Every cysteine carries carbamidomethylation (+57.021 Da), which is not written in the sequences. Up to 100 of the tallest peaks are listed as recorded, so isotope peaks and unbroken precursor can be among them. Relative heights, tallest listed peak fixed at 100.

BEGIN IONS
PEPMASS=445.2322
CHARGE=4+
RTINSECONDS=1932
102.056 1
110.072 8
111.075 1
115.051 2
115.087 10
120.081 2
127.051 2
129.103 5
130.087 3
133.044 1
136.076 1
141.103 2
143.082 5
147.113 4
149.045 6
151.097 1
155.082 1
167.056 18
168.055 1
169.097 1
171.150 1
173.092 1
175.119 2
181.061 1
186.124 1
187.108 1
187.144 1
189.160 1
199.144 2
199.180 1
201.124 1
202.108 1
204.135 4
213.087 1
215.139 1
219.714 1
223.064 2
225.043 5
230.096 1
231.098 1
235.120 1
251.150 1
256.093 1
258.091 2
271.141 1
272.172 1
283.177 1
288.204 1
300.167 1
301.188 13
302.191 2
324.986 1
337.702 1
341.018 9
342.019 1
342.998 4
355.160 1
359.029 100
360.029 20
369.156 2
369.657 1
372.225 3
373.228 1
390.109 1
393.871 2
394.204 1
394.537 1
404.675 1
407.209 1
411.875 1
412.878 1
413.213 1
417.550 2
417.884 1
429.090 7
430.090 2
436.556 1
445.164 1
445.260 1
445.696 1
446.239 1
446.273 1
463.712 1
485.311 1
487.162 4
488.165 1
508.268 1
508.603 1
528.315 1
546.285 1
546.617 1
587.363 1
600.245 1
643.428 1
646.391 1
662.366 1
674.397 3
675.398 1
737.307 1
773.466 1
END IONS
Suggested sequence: AAPCNDLHATK(gg)LAPGK
Estimated confidence: fairly high, 90%
Other candidates: none close
PTMs: a diglycine remnant of ubiquitin on K11; Formula: C75H124N24O24S; Precursor mass error: +3.1 ppm; Bonds covered: 6 of 15; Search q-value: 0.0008; Protein match: Serine/threonine-protein kinase pim-1 (PIM1, P11309); Protein positions: 14-29; Measured neutral mass: 1776.900 Da
Fragment annotation:
y1 +K: 147.113
y2 +G: 204.135
y3 +P: 301.188
y3^2+: 151.097
y4 +A: 372.225
y5 +L: 485.311
b2 +AA: 143.082
y1-H2O: 129.103
y1-NH3: 130.087
y2-H2O: 186.124
y2-NH3: 187.108
y3-H2O: 283.177
a2: 115.087
CND internal: 390.109
PCND internal: 487.162
ATK(gg)L internal: 528.315
PCNDL internal: 600.245
PCNDLH internal: 737.307
immonium H: 110.072
immonium C(cam): 133.044
immonium H isotope: 111.075
y3 isotope: 302.191
y4 isotope: 373.228
PCND internal isotope: 488.165

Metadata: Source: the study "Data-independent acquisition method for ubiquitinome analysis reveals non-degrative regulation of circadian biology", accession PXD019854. Sample: Homo sapiens. Conditions of this sample: strain: U2OS; material: cells; treatment: MG132 (proteasome inhibitor); dose: 10 µM; time: 4 h; medium: DMEM with 10% fetal bovine serum; extract: diGly (K-ε-GG) antibody enrichment; fraction: pool P2. The peptides result from digestion with trypsin. MS2 spectra: HCD, acquired on Q Exactive.